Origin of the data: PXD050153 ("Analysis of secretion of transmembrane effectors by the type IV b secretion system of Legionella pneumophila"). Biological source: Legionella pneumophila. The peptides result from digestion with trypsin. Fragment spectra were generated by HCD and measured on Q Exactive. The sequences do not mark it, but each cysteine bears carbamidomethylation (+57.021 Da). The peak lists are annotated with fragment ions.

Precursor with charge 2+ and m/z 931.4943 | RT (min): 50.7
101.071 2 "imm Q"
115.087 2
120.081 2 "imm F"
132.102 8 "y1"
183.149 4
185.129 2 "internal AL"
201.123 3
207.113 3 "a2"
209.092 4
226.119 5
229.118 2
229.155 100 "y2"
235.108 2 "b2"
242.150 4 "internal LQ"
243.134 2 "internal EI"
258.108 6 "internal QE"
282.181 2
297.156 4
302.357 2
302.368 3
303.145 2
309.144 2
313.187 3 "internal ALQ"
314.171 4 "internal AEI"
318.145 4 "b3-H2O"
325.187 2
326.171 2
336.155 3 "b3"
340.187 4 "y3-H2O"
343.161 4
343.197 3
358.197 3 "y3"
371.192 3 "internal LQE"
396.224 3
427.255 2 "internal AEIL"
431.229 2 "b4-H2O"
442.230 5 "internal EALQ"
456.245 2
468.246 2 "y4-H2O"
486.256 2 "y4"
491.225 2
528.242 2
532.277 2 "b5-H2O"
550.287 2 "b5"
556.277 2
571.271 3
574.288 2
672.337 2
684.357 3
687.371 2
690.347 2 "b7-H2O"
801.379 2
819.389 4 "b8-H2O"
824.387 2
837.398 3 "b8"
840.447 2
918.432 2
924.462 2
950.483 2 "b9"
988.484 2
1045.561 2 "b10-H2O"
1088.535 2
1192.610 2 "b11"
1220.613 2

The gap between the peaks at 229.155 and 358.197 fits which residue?
A difference of 129.042 is observed; it matches glutamate (E), residue mass 129.043.

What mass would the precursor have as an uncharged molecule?
By the relation M = (m/z − 1.00728) × 2, M is 1860.974 Da.

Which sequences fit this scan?
#1 SFTLTSAEILEALQEPL	0.99

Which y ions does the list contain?
y1, y2, y3 and y4.

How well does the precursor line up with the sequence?
m/z calculated: 931.4933. Resulting error: +1.1 ppm.

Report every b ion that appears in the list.
b2, b3, b5, b8, b9 and b11.